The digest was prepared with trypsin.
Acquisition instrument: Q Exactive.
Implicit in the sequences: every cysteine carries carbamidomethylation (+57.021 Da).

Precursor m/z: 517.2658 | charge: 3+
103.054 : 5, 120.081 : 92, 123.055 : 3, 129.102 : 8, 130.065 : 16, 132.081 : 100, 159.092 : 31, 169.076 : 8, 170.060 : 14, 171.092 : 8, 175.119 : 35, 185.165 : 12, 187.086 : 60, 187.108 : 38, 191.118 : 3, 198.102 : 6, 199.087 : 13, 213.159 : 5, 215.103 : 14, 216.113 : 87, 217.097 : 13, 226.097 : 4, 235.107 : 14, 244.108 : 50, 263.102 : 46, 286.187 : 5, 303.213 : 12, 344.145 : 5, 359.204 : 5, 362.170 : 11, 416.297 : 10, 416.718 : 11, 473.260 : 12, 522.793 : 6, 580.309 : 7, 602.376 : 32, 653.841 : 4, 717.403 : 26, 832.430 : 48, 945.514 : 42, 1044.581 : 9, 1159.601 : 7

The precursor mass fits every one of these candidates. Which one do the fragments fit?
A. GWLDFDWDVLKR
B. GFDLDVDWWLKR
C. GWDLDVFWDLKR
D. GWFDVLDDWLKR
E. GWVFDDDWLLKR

Choose D, GWFDVLDDWLKR.

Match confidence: confident, 99%
Ions assigned: {"120.081": "imm. F", "159.092": "imm. W", "175.119": "y1", "185.165": "int(VL-CO)", "187.108": "int(DV-CO)", "213.159": "int(VL)", "215.103": "int(DV)", "216.113": "a2", "226.097": "b2-H2O", "235.107": "int(FD-CO)", "244.108": "b2", "263.102": "int(FD)", "286.187": "y2-NH3", "303.213": "y2", "344.145": "int(LDD)", "359.204": "y5++", "362.170": "int(FDV)", "416.297": "y3", "416.718": "y6++", "473.260": "y7++", "522.793": "y8++", "580.309": "y9++", "602.376": "y4", "653.841": "y10++", "717.403": "y5", "832.430": "y6", "945.514": "y7", "1044.581": "y8", "1159.601": "y9"}